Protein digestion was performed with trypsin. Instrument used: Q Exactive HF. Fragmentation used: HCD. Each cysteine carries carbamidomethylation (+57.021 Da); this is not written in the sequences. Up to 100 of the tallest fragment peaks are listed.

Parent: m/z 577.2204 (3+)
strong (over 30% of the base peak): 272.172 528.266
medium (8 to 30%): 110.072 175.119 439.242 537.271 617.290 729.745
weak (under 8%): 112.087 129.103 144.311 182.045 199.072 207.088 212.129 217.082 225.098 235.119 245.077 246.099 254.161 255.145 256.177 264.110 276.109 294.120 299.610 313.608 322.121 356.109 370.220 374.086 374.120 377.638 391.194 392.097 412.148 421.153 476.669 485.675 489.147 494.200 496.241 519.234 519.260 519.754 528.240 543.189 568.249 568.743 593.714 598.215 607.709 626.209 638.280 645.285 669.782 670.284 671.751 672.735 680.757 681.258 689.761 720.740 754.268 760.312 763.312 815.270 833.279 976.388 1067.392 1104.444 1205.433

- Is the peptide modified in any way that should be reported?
  Yes, report phosphorylation on S3.

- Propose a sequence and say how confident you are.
  HSS[Phospho]PHQSEDEEDPR
Match confidence: 0.95
Close rivals: none

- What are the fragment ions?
  272.172 → y2
110.072 → Imm-H
729.745 → b12^2+
175.119 → y1
681.258 → b12-H3PO4^2+ isotope
294.120 → b3-H3PO4
680.757 → b12-H3PO4^2+
225.098 → b2
543.189 → b9^2+
626.209 → b5
976.388 → y8
720.740 → b12-H2O^2+
313.608 → b5^2+
607.709 → b10^2+
255.145 → y2-NH3
392.097 → b3
377.638 → b6^2+
245.077 → b4^2+
670.284 → y11^2+ isotope
754.268 → b6
494.200 → b9-H3PO4^2+
669.782 → y11^2+
207.088 → b2-H2O
235.119 → internal PH
421.153 → b7^2+
412.148 → b7-H2O^2+
356.109 → internal EDE-H2O
374.120 → internal EDE
112.087 → Imm-R-NH3
217.082 → internal SE
489.147 → b4
760.312 → y6
476.669 → b8-H2O^2+
254.161 → y2-H2O
199.072 → internal SE-H2O
1104.444 → y9
485.675 → b8^2+
374.086 → b3-H2O
598.215 → a5
645.285 → y5

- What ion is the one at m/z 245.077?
  For m/z 245.077, the assignment is b4^2+: the first 4 residues (HSSP), charge 2+.

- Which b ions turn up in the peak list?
  b2, b3, b4, b5, b6, b7, b8, b9, b10 and b12.